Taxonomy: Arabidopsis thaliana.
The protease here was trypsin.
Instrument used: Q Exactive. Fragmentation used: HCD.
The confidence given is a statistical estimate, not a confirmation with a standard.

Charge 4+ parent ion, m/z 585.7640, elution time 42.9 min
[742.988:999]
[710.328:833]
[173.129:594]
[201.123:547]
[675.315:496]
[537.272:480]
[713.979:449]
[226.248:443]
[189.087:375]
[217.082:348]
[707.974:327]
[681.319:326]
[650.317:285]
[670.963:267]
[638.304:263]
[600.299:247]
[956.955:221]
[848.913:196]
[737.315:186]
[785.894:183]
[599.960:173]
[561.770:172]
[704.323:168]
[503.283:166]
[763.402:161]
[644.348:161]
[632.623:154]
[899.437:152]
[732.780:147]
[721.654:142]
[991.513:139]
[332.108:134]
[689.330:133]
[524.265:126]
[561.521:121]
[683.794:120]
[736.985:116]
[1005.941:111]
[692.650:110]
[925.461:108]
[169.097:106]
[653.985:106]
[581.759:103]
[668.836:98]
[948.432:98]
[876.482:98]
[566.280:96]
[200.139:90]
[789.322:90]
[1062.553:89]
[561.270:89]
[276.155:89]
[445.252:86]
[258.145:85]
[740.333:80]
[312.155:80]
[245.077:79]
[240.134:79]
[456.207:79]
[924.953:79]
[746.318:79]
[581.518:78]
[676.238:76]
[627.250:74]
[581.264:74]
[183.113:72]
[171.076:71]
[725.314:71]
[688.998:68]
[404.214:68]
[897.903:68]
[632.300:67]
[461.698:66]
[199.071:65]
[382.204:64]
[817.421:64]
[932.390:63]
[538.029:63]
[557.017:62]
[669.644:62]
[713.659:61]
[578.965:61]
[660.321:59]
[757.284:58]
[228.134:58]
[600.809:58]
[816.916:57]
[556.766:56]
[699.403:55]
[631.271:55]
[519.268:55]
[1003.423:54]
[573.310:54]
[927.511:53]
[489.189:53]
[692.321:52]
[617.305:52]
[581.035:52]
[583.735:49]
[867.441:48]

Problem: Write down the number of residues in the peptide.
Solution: The peptide is 20 residues long.

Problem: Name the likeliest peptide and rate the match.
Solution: LSEDTGS[Phospho]PHHHADILM[Oxidation]VQEK 0.99

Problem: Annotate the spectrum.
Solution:
y2+	276.16
y3+	404.21
y4+	503.28
y5+	650.32
y6+	763.40
y6++	382.20
y7+	876.48
y8+	991.51
y9+	1062.55
y11++	668.84
y13++	785.89
y13+++	524.27
y15++	897.90
y16++	948.43
y16+++	632.62
y17++	1005.94
y17+++	670.96
y18+++	713.98
y19+++	742.99
b2+	201.12
b13++	732.78
b14++	789.32
y2-H2O+	258.15
y6-CH4SO+	699.40
y8-CH4SO+	927.51
y11-NH3++	660.32
y15-H3PO4++	848.91
y16-H3PO4++	899.44
y17-H3PO4++	956.96
b2-H2O+	183.11
b3-H2O+	312.16
b13-H3PO4++	683.79
b14-H3PO4++	740.33
a2+	173.13
parent-H3PO4++++	561.27
parent-H2O++++	581.26
int SE-CO	189.09
int SE-H2O	199.07
int VQ-CO	200.14
int SE	217.08
int VQ	228.13
int ED	245.08
int SED	332.11
parent-H3PO4++++ M+1	561.52
parent-H3PO4++++ M+2	561.77
parent-H2O++++ M+1	581.52

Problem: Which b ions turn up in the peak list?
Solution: b2, b13 and b14.

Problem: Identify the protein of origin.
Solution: AT-rich interactive domain-containing protein 3 (ARID3, Q940Y3), residues 170 to 189; it is shared, with other genes numbering 4.

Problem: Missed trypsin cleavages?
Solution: No, none.

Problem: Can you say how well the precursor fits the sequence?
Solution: Taking 585.7636 as the calculated m/z, the error equals +0.7 ppm.